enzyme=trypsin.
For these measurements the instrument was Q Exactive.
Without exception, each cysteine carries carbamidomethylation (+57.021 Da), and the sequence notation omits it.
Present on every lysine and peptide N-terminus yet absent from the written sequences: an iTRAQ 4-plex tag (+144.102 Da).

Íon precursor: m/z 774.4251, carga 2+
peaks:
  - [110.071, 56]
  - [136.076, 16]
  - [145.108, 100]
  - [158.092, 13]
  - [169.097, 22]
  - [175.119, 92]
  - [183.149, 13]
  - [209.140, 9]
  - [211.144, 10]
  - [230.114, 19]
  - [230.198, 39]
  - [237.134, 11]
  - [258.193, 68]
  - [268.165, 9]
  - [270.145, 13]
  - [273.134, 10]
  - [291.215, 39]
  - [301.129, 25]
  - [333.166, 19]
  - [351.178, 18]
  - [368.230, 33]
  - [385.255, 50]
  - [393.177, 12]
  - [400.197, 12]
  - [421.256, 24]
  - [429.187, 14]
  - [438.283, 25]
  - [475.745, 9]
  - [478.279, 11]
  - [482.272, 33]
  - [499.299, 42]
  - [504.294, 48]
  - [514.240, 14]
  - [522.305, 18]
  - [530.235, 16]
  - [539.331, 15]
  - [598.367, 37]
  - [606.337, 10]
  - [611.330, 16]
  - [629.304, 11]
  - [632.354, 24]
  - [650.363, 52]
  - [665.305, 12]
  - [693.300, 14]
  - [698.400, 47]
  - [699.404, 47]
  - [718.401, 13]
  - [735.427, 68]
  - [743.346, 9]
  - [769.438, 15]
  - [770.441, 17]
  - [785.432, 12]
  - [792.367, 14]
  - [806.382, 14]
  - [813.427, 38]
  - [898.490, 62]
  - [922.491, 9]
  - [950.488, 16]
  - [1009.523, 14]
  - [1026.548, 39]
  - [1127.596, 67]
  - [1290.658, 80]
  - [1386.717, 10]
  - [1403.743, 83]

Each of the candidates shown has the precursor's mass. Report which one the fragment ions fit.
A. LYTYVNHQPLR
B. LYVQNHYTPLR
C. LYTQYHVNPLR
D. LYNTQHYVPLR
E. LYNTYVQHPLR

(C)

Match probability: 99%
Fragment matches:
* 175.12 = y(1) +R
* 385.26 = y(3) +PL
* 499.30 = y(4) +N
* 598.37 = y(5) +V
* 735.43 = y(6) +H
* 898.49 = y(7) +Y
* 1026.55 = y(8) +Q
* 1127.60 = y(9) +T
* 1290.66 = y(10) +Y
* 258.19 = b(1) +L
* 421.26 = b(2) +Y
* 522.31 = b(3) +T
* 650.36 = b(4) +Q
* 813.43 = b(5) +Y
* 950.49 = b(6) +H
* 475.75 = b(6)++
* 158.09 = y(1)-NH3
* 368.23 = y(3)-NH3
* 482.27 = y(4)-NH3
* 718.40 = y(6)-NH3
* 1009.52 = y(8)-NH3
* 504.29 = b(3)-H2O
* 632.35 = b(4)-H2O
* 230.20 = a(1)
* 785.43 = a(5)
* 922.49 = a(6)
* 183.15 = internal PL-CO
* 209.14 = internal HV-CO
* 211.14 = internal PL
* 230.11 = internal TQ
* 237.13 = internal HV
* 273.13 = internal YH-CO
* 301.13 = internal YH
* 351.18 = internal HVN
* 393.18 = internal YTQ
* 400.20 = internal YHV
* 429.19 = internal QYH
* 514.24 = internal YHVN
* 530.24 = internal TQYH
* 110.07 = imm H
* 136.08 = imm Y
* 145.11 = intact tag